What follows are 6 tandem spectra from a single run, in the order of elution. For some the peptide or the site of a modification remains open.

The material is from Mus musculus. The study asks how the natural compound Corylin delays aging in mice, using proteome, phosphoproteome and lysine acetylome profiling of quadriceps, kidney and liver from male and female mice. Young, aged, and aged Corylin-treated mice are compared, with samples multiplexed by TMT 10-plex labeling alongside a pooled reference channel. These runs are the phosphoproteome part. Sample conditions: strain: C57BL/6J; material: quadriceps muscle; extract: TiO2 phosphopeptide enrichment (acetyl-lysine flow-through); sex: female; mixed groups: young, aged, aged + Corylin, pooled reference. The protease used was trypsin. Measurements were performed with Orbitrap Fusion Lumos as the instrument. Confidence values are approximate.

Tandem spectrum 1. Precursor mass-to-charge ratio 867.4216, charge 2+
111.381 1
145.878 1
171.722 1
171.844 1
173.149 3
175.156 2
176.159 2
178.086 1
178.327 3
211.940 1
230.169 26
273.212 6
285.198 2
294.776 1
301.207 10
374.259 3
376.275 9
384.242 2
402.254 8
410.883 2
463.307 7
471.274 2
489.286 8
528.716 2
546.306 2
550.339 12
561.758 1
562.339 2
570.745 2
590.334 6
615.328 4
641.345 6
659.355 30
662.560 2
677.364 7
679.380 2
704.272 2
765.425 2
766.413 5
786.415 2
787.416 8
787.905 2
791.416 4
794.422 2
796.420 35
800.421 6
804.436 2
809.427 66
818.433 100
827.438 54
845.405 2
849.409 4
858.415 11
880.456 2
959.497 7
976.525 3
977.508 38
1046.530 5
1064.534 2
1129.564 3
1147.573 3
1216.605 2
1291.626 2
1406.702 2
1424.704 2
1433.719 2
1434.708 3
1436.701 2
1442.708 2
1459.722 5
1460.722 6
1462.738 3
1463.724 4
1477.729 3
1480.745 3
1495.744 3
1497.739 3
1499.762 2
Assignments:
376.275: y1
463.307: y2
550.339: y3
679.380: y4
301.207: b1
402.254: b2
489.286: b3
590.334: b4
677.364: b5
959.497: y7-H3PO4
1046.530: y8-H3PO4
1147.573: y9-H3PO4
384.242: b2-H2O
471.274: b3-H2O
659.355: b5-H2O
273.212: a1
374.259: a2
562.339: a4
818.433: precursor-H3PO4++
858.415: precursor-H2O++
230.169: whole tag
Best candidate: [TMT6plex]-ATSTSPNS[Phospho]Q[Deamidated]SSK[TMT6plex]
Posterior probability: 65%
Alternatives: [TMT6plex]-ATSTSPN[Deamidated]S[Phospho]QSSK[TMT6plex] - 25%
Neutral mass: 1732.829 Da

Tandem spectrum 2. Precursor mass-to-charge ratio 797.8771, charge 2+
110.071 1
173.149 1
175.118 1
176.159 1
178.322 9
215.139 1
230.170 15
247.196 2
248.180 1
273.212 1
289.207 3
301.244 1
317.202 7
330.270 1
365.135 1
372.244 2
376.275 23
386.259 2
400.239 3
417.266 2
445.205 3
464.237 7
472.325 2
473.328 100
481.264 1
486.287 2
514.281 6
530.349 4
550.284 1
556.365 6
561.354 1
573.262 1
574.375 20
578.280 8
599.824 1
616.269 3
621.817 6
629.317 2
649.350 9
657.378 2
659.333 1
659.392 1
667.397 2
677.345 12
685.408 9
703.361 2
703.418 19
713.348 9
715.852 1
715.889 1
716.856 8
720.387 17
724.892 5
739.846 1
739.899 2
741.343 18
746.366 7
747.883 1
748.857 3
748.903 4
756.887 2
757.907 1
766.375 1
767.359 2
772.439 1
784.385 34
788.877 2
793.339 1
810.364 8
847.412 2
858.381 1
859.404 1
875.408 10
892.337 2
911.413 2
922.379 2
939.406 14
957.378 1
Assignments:
376.275: y1
473.328: y2
574.375: y3
703.418: y4
317.202: b1
464.237: b2
578.280: b3
741.343: b4
556.365: y3-H2O
685.408: y4-H2O
400.239: b2-CH4SO
514.281: b3-CH4SO
677.345: b4-CH4SO
289.207: a1
550.284: a3
713.348: a4
230.170: whole tag
Best candidate: [TMT6plex]-SM[Oxidation]NYC[Methylthio]ETPK[TMT6plex] via the M+2 peak
Posterior probability: 99%
Alternatives: none in contention
Explained intensity: 56%
Neutral mass: 1593.740 Da (M+2 peak)

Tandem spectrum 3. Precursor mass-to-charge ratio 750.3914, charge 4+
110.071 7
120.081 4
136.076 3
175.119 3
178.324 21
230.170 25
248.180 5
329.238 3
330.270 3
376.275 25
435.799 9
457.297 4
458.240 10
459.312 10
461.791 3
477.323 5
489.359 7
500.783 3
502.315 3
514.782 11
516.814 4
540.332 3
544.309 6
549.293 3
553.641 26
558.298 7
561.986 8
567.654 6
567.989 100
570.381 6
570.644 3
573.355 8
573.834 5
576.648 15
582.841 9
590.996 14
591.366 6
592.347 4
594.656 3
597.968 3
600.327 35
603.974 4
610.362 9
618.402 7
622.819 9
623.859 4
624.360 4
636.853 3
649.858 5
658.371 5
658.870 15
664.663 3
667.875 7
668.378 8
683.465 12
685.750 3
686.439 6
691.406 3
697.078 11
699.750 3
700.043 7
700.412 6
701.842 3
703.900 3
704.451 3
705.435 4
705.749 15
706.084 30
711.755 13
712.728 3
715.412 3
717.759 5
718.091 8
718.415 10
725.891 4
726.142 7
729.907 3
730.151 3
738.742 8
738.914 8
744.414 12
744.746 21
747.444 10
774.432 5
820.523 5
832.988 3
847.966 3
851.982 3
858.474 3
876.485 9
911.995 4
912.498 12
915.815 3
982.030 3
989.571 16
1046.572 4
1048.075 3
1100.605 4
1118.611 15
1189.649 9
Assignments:
376.275: y1
489.359: y2
618.402: y3
747.444: y4
876.485: y5
989.571: y6
1118.611: y7
1189.649: y8
458.240: b6++
514.782: b7++
558.298: b8++
622.819: b9++
553.641: b11+++
858.474: y5-H2O
1100.605: y7-H2O
549.293: b8-H2O++
230.170: whole tag
Best candidate: [TMT6plex]-AEERAELSEGK[TMT6plex]C[Methylthio]AELEEELK[TMT6plex] via the M+2 peak
Posterior probability: 99%
Alternatives: none in contention
Explained intensity: 23%
Neutral mass: 2997.536 Da (M+2 peak)

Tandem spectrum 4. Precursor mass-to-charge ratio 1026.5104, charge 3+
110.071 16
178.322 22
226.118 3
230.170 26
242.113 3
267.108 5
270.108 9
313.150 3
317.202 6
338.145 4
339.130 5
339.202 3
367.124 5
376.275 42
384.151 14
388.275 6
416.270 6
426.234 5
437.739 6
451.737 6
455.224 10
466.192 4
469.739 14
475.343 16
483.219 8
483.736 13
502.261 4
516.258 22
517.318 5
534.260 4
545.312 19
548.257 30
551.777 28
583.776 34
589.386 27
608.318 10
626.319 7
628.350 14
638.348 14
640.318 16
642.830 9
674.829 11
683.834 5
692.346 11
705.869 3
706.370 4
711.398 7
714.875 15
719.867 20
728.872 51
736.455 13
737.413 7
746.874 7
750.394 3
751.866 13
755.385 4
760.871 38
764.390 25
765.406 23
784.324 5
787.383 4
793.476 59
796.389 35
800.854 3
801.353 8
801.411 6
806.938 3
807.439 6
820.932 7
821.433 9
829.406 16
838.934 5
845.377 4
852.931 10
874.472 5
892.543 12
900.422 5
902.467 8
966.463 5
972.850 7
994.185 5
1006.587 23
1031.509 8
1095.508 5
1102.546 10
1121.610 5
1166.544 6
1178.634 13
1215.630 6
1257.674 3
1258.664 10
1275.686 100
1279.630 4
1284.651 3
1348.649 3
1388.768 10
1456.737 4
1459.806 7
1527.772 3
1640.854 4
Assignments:
376.275: y1
765.406: y4
902.467: y5
451.737: y5++
1031.509: y6
516.258: y6++
1279.630: y8
640.318: y8++
683.834: y9++
1348.649: y9-H2O
674.829: y9-H2O++
110.071: Imm-H
230.170: whole tag
Best candidate: [TMT6plex]-K[TMT6plex]AHEK[TMT6plex]M[Oxidation]C[Methylthio]MSTFEHEMEK[TMT6plex] via the M+3 peak
Posterior probability: 25%
Alternatives: [TMT6plex]-K[TMT6plex]AHEK[TMT6plex]MC[Methylthio]M[Oxidation]STFEHEMEK[TMT6plex] via the M+3 peak - 15%
The fragments leave the site open.
Neutral mass: 3076.509 Da (M+3 peak)

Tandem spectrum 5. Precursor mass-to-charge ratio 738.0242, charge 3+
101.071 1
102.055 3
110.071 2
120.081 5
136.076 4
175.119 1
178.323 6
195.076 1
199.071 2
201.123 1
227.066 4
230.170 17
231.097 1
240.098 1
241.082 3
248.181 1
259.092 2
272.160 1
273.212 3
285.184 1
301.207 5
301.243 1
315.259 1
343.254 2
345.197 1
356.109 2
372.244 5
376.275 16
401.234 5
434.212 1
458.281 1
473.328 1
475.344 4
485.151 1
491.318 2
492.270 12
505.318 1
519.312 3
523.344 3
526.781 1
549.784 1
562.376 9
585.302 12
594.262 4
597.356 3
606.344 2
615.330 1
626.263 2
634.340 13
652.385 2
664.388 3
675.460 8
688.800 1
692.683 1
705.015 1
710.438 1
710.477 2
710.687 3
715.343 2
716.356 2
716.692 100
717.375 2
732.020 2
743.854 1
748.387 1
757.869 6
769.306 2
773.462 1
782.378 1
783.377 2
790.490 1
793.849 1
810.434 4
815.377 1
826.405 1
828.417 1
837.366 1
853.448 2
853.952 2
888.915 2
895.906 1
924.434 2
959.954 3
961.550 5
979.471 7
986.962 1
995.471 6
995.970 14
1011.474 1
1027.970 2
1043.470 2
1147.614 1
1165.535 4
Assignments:
376.275: y1
475.344: y2
562.376: y3
675.460: y4
790.490: y5
961.550: y8
549.784: y9++
585.302: y10++
716.356: y12++
301.207: b1
372.244: b2
519.312: b3
634.340: b4
1043.470: b7
773.462: y5-NH3
717.375: b5-CH4SO
979.471: b7-CH4SO
273.212: a1
491.318: a3
606.344: a4
716.692: precursor-CH4SO+++
732.020: precursor-H2O+++
120.081: Imm-F
230.170: whole tag
Best candidate: [TMT6plex]-AAFDM[Oxidation]FDADGGGDISVK[TMT6plex] with a sodium ion in place of a proton (+21.982 Da) (unlocalised)
Posterior probability: 90%
Alternatives: none in contention
Neutral mass: 2211.051 Da

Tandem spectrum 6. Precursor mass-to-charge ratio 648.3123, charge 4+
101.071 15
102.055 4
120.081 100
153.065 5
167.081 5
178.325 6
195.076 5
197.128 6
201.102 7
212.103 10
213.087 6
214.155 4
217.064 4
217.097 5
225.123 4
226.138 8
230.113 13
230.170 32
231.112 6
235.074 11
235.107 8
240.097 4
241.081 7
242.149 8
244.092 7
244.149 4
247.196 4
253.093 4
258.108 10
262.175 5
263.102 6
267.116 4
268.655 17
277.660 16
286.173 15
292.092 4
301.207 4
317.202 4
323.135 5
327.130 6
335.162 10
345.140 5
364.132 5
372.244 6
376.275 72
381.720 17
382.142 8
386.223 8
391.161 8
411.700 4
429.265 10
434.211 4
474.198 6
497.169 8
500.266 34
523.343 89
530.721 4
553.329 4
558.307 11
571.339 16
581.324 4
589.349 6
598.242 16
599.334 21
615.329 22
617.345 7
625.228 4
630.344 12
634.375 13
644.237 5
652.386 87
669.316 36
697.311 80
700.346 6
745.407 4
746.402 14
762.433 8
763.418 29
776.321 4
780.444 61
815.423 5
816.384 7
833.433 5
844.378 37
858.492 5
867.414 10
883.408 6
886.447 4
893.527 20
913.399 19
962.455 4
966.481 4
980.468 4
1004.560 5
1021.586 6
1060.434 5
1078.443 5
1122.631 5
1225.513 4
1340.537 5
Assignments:
376.275: y1
523.343: y2
262.175: y2++
652.386: y3
780.444: y4
893.527: y5
1021.586: y6
1122.631: y7
317.202: b1
598.242: b3
697.311: b4
844.378: b5
1078.443: b7
1225.513: b8
1340.537: b9
634.375: y3-H2O
762.433: y4-H2O
763.418: y4-NH3
381.720: y4-H2O++
1004.560: y6-NH3
386.223: b2-H3PO4
500.266: b3-H3PO4
599.334: b4-H3PO4
746.402: b5-H3PO4
833.433: b6-H3PO4
913.399: b6-H2O
980.468: b7-H3PO4
1060.434: b7-H2O
669.316: a4
816.384: a5
212.103: internal QT-H2O
214.155: internal QI-CO
217.064: internal SM[Oxidation]-H2O
217.097: internal FS-H2O
230.113: internal QT
235.074: internal SM[Oxidation]
235.107: internal FS
240.097: internal QE-H2O
242.149: internal QI
244.092: internal DQ
258.108: internal QE
263.102: internal FD
327.130: internal DQT-H2O
345.140: internal DQT
364.132: internal FSM[Oxidation]-H2O
382.142: internal FSM[Oxidation]
391.161: internal FDQ
497.169: internal SM[Oxidation]FD
101.071: Imm-Q
102.055: Imm-E
120.081: Imm-F
230.170: whole tag
Best candidate: [TMT6plex]-SS[Phospho]NVFSM[Oxidation]FDQTQIQEFK[TMT6plex]
Posterior probability: 98%
Alternatives: none in contention
Explained intensity: 75%
Neutral mass: 2589.220 Da
Termini: one end was not made by the enzyme